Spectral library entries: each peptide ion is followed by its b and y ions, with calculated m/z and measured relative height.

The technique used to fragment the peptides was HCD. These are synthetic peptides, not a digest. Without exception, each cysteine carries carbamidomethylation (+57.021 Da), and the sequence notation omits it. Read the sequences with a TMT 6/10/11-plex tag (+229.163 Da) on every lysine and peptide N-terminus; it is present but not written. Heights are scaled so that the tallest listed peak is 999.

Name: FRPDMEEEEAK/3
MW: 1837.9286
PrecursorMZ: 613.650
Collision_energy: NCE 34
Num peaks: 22
224.160 10 y2^2
267.173 70 b2^2
373.213 999 b4^2
376.276 220 y1
377.239 20 b1
438.734 40 b5^2
447.313 270 y2
503.255 140 b6^2
533.340 20 b2
567.776 140 b7^2
576.355 170 y3
632.297 110 b8^2
696.819 90 b9^2
705.398 100 y4
732.337 30 b10^2
745.419 30 b4
834.441 70 y5
963.483 20 y6
1005.503 10 b6
1094.524 90 y7
1134.545 10 b7
1306.603 10 y9

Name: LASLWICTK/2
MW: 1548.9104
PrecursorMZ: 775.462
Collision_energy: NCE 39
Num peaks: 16
343.254 839 b1
376.276 589 y1
414.291 629 b2
477.323 500 y2
501.323 889 b3
614.407 929 b4
637.354 999 y3
750.438 709 y4
800.487 789 b5
913.571 370 b6
936.517 549 y5
1049.602 160 y6
1073.602 120 b7
1136.634 210 y7
1174.649 50 b8
1207.671 290 y8

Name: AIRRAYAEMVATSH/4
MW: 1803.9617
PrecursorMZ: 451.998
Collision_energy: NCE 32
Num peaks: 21
156.077 999 y1
243.109 150 y2
257.635 10 y5^2
266.515 10 b5^3
320.870 20 b6^3
344.156 90 y3
344.549 20 b7^3
387.563 410 b8^3
415.194 190 y4
431.243 240 b9^3
464.266 210 b10^3
480.801 20 b6^2
487.945 150 b11^3
514.262 70 y5
521.627 50 b12^3
550.638 30 b13^3
580.841 380 b8^2
646.361 260 b9^2
695.895 160 b10^2
731.414 130 b11^2
781.937 30 b12^2

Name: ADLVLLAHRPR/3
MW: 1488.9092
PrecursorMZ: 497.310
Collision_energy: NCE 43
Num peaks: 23
175.119 170 y1
272.172 280 y2
283.169 50 y4^2
301.207 70 b1
318.688 40 y5^2
375.230 30 y6^2
416.234 999 b2
428.273 40 y3
431.772 40 y7^2
481.306 10 y8^2
529.318 859 b3
537.848 50 y9^2
565.332 60 y4
595.362 40 y10^2
609.880 10 b9^2
628.387 649 b4
636.369 120 y5
741.471 220 b5
749.453 70 y6
854.555 40 b6
862.537 60 y7
925.592 20 b7
961.605 20 y8

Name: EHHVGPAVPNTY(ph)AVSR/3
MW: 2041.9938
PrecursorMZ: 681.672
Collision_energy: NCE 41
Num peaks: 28
175.119 110 y1
248.639 10 b2^2
262.151 100 y2
317.169 609 b3^2
359.213 220 b1
361.219 40 y3
366.703 140 b4^2
395.214 400 b5^2
432.257 60 y4
443.740 150 b6^2
479.259 230 b7^2
494.218 80 y8^2
496.272 999 b2
528.793 20 b8^2
633.331 440 b3
634.341 110 b10^2
675.286 60 y5
732.399 150 b4
776.334 80 y6
789.421 90 b5
890.377 110 y7
957.510 30 b7
987.430 539 y8
1056.579 20 b8
1086.498 30 y9
1157.535 30 y10
1254.588 20 y11
1311.609 30 y12